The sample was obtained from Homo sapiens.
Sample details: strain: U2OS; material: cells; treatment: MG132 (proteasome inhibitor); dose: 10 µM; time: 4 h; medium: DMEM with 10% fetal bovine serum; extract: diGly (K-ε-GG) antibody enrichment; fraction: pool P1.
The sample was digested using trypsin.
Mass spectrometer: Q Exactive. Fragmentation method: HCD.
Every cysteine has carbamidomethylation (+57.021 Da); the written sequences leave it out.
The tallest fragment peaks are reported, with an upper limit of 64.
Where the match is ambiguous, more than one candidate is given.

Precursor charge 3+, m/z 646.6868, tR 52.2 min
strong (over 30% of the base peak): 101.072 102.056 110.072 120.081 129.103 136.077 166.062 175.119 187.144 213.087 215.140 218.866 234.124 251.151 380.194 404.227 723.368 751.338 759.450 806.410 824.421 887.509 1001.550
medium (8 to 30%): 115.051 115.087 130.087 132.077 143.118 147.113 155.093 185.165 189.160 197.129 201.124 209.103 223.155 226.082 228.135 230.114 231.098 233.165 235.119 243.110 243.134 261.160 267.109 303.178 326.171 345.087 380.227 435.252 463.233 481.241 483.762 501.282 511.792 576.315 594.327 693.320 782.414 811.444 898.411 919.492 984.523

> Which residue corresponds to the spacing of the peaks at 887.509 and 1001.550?
Between the peaks lies a gap of 114.041, matching asparagine (N), for which the residue mass is 114.043.

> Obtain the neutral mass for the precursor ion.
The m/z less the proton mass (1.00728), all multiplied by 3, is 1937.039 Da.

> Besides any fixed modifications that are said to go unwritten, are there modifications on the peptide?
Yep: a diglycine remnant of ubiquitin on K12.

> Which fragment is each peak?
{"175.12": "y1", "303.18": "y2", "404.23": "y3", "759.45": "y5", "380.23": "y5 2+", "887.51": "y6", "1001.55": "y7", "501.28": "y7 2+", "251.15": "b2", "380.19": "b3", "481.24": "b4", "594.33": "b5", "723.37": "b6", "824.42": "b7", "435.25": "y6-H2O 2+", "984.52": "y7-NH3", "463.23": "b4-H2O", "576.32": "b5-H2O", "806.41": "b7-H2O", "919.49": "b8-H2O", "223.16": "a2", "187.14": "internal TI-CO", "197.13": "internal TI-H2O", "213.09": "internal ET-H2O", "215.14": "internal TI", "228.14": "internal IN", "230.11": "internal TQ", "231.10": "internal ET", "243.11": "internal NQ", "243.13": "internal IE", "267.11": "internal HE", "101.07": "imm(Q)", "102.06": "imm(E)", "110.07": "imm(H)"}

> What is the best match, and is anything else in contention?
- IHETIETINQLK[GG]TQR, 0.99

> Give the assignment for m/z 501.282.
The ion y7 2+ accounts for m/z 501.282: the last 7 residues (NQLKTQR), charge 2+.

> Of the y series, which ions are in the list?
y1, y2, y3, y5, y6 and y7.

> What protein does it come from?
SWI/SNF-related matrix-associated actin-dependent regulator of chromatin subfamily D member 1 (SMARCD1, Q96GM5), residues 424 to 438.